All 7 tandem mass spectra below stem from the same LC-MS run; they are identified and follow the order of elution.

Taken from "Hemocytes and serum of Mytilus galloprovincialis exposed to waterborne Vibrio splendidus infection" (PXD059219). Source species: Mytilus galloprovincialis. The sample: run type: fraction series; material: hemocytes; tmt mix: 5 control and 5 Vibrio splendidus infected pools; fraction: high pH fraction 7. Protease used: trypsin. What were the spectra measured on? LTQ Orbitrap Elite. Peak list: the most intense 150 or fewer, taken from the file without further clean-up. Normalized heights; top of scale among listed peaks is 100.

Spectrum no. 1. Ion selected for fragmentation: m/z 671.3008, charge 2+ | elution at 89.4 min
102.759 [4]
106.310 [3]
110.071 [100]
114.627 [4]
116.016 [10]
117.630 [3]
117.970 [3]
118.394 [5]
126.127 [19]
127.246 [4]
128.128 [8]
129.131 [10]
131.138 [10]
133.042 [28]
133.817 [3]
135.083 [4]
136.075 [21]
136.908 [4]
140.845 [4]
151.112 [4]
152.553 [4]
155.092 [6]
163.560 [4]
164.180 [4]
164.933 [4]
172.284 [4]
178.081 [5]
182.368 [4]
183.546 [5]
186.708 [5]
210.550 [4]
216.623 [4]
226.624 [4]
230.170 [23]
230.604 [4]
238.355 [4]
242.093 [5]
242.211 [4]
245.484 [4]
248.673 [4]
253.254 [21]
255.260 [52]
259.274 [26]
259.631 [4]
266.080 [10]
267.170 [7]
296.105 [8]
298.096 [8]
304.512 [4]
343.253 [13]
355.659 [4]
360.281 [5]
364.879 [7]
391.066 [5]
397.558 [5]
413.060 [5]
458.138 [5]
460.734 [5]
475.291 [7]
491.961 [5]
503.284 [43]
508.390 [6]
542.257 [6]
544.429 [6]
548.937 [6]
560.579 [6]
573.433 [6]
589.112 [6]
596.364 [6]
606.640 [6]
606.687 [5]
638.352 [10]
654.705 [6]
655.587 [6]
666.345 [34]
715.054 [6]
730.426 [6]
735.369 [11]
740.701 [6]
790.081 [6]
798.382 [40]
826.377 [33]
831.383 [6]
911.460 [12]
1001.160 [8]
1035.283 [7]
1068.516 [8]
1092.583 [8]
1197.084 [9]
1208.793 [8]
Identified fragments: 110.071 is Imm-H | 126.127 is reporter ion | 128.128 is reporter ion | 129.131 is reporter ion | 131.138 is reporter ion | 133.042 is Imm-C(cam) | 136.075 is Imm-Y | 230.170 is whole tag | 266.080 is y2 | 343.253 is b1 | 475.291 is a2 | 503.284 is b2 | 638.352 is a3 | 666.345 is b3 | 798.382 is a4 | 826.377 is b4
Peptide: [+229.1629]-IC[+57.0215]YC[+57.0215]LHC[+57.0215]S (fairly high)
Calculated monoisotopic mass: 1340.5878 Da
Backbone bonds with an ion: 5 of 7
Neutral mass: 1340.587 Da

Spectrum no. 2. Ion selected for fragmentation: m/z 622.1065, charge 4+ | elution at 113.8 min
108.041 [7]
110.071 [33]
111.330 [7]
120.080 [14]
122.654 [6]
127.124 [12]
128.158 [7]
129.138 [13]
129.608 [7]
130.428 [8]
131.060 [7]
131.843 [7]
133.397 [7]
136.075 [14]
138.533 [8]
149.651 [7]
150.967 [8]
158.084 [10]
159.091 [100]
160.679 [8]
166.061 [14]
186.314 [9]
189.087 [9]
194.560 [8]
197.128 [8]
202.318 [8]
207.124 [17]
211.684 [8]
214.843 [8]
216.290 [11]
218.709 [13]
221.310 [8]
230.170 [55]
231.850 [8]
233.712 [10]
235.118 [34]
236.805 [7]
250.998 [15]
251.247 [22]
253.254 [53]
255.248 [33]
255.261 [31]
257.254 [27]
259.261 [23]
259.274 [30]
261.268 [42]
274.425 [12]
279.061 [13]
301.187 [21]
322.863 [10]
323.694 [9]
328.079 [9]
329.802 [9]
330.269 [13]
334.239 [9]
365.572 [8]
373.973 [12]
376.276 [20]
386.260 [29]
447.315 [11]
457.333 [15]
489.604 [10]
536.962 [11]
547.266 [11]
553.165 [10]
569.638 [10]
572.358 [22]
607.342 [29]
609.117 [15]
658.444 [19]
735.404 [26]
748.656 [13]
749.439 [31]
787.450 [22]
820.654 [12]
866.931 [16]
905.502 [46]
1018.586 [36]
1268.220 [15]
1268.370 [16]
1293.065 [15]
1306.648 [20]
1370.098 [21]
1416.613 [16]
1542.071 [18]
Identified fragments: 110.071 is Imm-H | 120.080 is Imm-F | 127.124 is reporter ion | 129.138 is reporter ion | 230.170 is whole tag | 376.276 is y1 | 447.315 is y2 | 457.333 is b2 | 572.358 is b3 | 607.342 is y3 | 735.404 is y4 | 787.450 is b5 | 905.502 is y6 | 1018.586 is y7
Peptide: VK[+229.1629]DTNVISFPHLGIQC[+57.0215]AK[+229.1629] (high)
Calculated monoisotopic mass: 2484.3928 Da
Backbone bonds with an ion: 9 of 17
Neutral mass: 2484.397 Da

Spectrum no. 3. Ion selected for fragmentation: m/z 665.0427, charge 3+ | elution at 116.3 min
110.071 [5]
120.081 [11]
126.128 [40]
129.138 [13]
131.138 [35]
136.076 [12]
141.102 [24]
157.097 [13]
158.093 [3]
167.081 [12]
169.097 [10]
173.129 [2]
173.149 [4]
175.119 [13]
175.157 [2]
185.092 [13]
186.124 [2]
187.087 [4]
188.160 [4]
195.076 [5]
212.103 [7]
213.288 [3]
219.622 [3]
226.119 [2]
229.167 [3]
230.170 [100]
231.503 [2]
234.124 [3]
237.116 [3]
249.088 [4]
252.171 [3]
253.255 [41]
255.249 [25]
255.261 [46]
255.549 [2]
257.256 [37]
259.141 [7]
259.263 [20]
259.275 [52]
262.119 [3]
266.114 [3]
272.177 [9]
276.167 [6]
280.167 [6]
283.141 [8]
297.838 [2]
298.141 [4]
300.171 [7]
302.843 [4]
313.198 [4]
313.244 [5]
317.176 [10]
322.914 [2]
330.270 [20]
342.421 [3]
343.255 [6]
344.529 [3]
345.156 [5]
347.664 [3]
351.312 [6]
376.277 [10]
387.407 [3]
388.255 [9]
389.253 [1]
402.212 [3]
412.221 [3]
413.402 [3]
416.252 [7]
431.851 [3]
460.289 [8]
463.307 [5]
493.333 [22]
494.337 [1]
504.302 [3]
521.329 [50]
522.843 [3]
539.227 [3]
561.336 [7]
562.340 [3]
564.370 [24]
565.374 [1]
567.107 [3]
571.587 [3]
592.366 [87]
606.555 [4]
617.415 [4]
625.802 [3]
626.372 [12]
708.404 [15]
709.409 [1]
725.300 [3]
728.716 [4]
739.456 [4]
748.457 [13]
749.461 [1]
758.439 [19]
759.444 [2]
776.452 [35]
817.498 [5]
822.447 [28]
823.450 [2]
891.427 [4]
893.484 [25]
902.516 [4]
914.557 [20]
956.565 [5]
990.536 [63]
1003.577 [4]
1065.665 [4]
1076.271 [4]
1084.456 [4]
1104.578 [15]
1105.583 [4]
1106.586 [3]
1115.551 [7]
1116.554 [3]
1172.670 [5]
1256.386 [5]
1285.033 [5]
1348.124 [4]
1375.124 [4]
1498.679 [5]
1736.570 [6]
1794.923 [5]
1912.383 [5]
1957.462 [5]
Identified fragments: 120.081 is Imm-F | 126.128 is reporter ion | 129.138 is reporter ion | 131.138 is reporter ion | 136.076 is Imm-Y | 158.093 is y1-17 | 175.119 is y1 | 186.124 is y3-18^2 | 230.170 is whole tag | 259.141 is y2-17 | 276.167 is y2 | 283.141 is internal NPA | 330.270 is a1 | 389.253 is y3 | 412.221 is internal PSIN | 460.289 is y4 | 493.333 is a2 | 494.337 is a2 isotope | 504.302 is b2-17 | 521.329 is b2 | 561.336 is y5 | 562.340 is y5 isotope | 564.370 is a3 | 565.374 is a3 isotope | 592.366 is b3 | 708.404 is y6 | 709.409 is y6 isotope | 748.457 is a5 | 749.461 is a5 isotope | 758.439 is b5-18 | 759.444 is b5-18 isotope | 776.452 is b5 | 822.447 is y7 | 823.450 is y7 isotope | 893.484 is y8 | 990.536 is y9 | 1003.577 is b7 | 1104.578 is y10 | 1105.583 is y10 isotope | 1106.586 is y10 2nd isotope
Peptide: K[+229.1629]YAPSINPANFTALTR (fairly high)
Calculated monoisotopic mass: 1992.0996 Da
Backbone bonds with an ion: 13 of 15
Neutral mass: 1992.106 Da

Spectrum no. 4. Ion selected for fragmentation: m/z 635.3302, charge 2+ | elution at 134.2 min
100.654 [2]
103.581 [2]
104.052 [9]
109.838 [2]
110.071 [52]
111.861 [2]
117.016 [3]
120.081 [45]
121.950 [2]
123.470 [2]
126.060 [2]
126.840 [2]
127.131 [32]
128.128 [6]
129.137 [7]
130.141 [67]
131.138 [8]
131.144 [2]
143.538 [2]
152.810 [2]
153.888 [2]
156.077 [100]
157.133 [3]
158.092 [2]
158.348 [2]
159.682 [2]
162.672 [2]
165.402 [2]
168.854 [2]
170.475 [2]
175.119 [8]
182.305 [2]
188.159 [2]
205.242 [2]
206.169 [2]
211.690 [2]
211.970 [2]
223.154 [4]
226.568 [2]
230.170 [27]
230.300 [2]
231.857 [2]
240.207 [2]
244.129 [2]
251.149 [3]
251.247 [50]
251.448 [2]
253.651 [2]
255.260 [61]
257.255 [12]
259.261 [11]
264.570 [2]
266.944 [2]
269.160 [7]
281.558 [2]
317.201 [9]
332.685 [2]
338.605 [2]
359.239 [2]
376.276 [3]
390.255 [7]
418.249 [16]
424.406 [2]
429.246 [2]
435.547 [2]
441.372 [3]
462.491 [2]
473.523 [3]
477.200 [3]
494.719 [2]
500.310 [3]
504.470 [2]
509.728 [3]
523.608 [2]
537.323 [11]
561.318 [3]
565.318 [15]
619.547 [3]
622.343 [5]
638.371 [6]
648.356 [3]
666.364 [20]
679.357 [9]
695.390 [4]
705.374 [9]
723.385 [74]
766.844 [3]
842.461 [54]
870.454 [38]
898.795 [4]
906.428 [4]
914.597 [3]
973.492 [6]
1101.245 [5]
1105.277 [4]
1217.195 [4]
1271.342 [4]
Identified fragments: 104.052 is Imm-M | 110.071 is Imm-H | 120.081 is Imm-F | 127.131 is reporter ion | 128.128 is reporter ion | 129.137 is reporter ion | 130.141 is reporter ion | 131.138 is reporter ion | 131.144 is reporter ion | 156.077 is y1 | 230.170 is whole tag | 251.149 is y2-18 | 269.160 is y2 | 317.201 is b1 | 390.255 is a2 | 418.249 is b2 | 537.323 is a3 | 565.318 is b3 | 638.371 is a4 | 648.356 is b4-18 | 666.364 is b4 | 695.390 is a5 | 705.374 is b5-18 | 723.385 is b5 | 842.461 is a6 | 870.454 is b6
Peptide: [+229.1629]-STFTGFMLH (high)
Calculated monoisotopic mass: 1268.6426 Da
Backbone bonds with an ion: 8 of 8
Neutral mass: 1268.646 Da

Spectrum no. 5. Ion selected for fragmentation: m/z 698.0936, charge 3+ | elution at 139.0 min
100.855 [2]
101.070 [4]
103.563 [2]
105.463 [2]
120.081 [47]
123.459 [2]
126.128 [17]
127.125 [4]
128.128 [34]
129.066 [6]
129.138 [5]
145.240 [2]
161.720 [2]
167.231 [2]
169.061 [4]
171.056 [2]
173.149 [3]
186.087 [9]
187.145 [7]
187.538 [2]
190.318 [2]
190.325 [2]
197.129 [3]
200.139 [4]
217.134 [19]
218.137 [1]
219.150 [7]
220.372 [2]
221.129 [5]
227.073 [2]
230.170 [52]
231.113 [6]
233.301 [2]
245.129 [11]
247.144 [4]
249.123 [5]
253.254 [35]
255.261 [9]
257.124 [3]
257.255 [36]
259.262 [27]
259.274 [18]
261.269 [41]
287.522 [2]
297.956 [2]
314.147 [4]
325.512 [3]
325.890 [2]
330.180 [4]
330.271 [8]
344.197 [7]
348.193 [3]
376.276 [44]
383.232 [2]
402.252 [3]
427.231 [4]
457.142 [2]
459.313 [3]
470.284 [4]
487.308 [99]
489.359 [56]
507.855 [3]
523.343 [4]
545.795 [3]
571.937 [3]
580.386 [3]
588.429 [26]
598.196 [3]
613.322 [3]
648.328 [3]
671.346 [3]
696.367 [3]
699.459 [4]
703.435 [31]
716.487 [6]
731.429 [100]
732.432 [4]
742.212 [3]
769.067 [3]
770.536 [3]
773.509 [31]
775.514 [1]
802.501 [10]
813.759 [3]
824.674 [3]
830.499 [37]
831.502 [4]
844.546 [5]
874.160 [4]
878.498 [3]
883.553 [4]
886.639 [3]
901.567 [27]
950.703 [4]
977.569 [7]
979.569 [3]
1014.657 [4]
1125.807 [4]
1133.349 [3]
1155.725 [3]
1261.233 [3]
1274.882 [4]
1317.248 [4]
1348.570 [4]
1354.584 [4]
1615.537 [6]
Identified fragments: 101.070 is Imm-Q | 120.081 is Imm-F | 126.128 is reporter ion | 127.125 is reporter ion | 128.128 is reporter ion | 129.066 is internal GA | 129.138 is reporter ion | 186.087 is internal GQ | 217.134 is internal PF-28 | 218.137 is internal PF-28 isotope | 219.150 is internal FV-28 | 221.129 is internal FT-28 | 230.170 is whole tag | 231.113 is internal FT-18 | 245.129 is internal PF | 247.144 is internal FV | 249.123 is internal FT | 257.124 is internal AGQ | 314.147 is internal GAGQ | 330.180 is internal VFT-18 | 330.271 is a1 | 344.197 is internal PFV | 348.193 is internal VFT | 376.276 is y1 | 459.313 is a2 | 470.284 is b2-17 | 487.308 is b2 | 489.359 is y2 | 588.429 is y3 | 703.435 is a4 | 716.487 is y4 | 731.429 is b4 | 732.432 is b4 isotope | 773.509 is y5 | 802.501 is a5 | 830.499 is b5 | 831.502 is b5 isotope | 844.546 is y6 | 901.567 is y7 | 977.569 is b6 | 1014.657 is y8
Peptide: K[+229.1629]EPFVFTLGAGQVIK[+229.1629] (high)
Calculated monoisotopic mass: 2091.2498 Da
Backbone bonds with an ion: 12 of 14
Neutral mass: 2091.259 Da

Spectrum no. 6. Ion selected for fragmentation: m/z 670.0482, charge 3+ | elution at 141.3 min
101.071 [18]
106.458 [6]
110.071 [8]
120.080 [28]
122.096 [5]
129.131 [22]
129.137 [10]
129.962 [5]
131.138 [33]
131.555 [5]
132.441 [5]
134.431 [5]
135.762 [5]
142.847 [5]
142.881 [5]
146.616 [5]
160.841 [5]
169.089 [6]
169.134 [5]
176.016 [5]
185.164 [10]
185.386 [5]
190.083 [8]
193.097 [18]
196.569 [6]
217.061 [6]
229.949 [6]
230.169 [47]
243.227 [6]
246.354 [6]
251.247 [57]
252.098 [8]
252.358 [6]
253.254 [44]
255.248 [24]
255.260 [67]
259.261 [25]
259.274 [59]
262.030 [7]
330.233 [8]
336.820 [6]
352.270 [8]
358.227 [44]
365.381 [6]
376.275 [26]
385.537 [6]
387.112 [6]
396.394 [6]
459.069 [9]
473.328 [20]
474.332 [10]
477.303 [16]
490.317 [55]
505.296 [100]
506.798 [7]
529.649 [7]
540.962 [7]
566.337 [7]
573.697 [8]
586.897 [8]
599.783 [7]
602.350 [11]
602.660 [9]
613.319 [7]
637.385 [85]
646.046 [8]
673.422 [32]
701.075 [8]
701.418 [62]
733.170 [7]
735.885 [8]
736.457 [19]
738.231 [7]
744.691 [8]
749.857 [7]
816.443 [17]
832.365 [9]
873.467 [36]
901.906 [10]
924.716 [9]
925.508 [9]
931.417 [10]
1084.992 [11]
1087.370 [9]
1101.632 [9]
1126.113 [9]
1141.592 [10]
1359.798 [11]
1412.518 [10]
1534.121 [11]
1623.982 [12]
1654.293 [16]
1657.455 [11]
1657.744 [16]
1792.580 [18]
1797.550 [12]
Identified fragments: 101.071 is Imm-Q | 120.080 is Imm-F | 129.131 is reporter ion | 129.137 is reporter ion | 131.138 is reporter ion | 230.169 is whole tag | 330.233 is a1 | 358.227 is b1 | 376.275 is y1 | 477.303 is a2 | 490.317 is y2 | 505.296 is b2 | 602.350 is b3 | 637.385 is y3 | 673.422 is a4 | 701.418 is b4 | 736.457 is y4 | 816.443 is b5 | 873.467 is b6
Peptide: [+229.1629]-QFPVN[+0.9840]GQGTLVFNK[+229.1629] (fairly high)
Calculated monoisotopic mass: 2007.1195 Da
Backbone bonds with an ion: 10 of 13
Neutral mass: 2007.123 Da

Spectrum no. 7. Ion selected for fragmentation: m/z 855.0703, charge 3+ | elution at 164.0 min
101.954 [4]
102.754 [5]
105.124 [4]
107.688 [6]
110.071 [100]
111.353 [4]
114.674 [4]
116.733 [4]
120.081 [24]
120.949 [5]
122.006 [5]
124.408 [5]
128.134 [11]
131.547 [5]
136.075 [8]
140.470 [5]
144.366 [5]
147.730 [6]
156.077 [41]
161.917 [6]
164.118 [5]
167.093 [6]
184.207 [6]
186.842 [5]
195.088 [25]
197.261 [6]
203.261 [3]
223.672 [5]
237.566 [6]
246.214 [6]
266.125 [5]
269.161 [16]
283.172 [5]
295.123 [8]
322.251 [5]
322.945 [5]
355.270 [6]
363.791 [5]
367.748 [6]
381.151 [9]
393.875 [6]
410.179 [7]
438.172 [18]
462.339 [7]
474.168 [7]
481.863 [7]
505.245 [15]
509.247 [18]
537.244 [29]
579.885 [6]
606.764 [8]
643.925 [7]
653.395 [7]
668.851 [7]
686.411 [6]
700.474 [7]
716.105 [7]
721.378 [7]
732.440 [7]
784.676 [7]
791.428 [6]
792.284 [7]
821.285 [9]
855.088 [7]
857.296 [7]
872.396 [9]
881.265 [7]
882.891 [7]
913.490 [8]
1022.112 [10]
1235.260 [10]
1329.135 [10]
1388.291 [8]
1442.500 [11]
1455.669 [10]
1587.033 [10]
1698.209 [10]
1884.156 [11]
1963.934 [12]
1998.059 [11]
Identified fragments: 110.071 is Imm-H | 120.081 is Imm-F | 128.134 is reporter ion | 136.075 is Imm-Y | 156.077 is y1 | 167.093 is a2 | 195.088 is b2 | 266.125 is b3 | 269.161 is y2 | 381.151 is b4 | 410.179 is a5 | 438.172 is b5 | 505.245 is internal PPFY | 509.247 is a6 | 537.244 is b6
Peptide: HGADGVPPFYIHTMSTFTGFMLH (fairly high)
Calculated monoisotopic mass: 2562.1824 Da
Backbone bonds with an ion: 7 of 22
Neutral mass: 2562.189 Da